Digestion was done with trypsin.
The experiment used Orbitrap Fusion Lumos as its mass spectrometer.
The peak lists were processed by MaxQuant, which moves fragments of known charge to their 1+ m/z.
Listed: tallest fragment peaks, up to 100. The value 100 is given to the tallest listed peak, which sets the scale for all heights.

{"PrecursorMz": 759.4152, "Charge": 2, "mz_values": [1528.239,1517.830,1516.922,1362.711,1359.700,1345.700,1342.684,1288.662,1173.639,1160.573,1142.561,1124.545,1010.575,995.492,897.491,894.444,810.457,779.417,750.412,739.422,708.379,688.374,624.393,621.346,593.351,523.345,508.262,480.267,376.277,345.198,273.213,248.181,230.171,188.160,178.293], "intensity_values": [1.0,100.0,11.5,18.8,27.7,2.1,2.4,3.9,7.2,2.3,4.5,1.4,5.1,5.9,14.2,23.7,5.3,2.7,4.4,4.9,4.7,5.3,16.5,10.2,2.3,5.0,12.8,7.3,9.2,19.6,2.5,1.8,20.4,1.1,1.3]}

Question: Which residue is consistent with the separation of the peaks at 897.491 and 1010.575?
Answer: For a gap of 113.084, the match is leucine or isoleucine (L/I), with residue mass 113.084.

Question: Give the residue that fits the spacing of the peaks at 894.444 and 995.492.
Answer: With a residue mass of 101.048, threonine (T) matches the gap of 101.048.

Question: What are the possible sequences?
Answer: (tmt)-DYLSADTFK(tmt) (prob. 0.99)

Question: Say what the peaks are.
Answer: parent (1517.830); b6 (894.444); tag ion (230.171); b1 (345.198); y3 (624.393); y6 (897.491); b2 (508.262); b3 (621.346); y1 (376.277); a2 (480.267); y8 (1173.639); b7 (995.492); y5 (810.457); y7 (1010.575); y2 (523.345); y4 (739.422); b4 (708.379); b8 (1142.561); parent-H2O++ (750.412); b5 (779.417); a3 (593.351); b8-H2O (1124.545)

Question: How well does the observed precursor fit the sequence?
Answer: The m/z should be 759.4162 in theory, so the error is -1.4 ppm.

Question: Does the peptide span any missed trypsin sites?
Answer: Zero.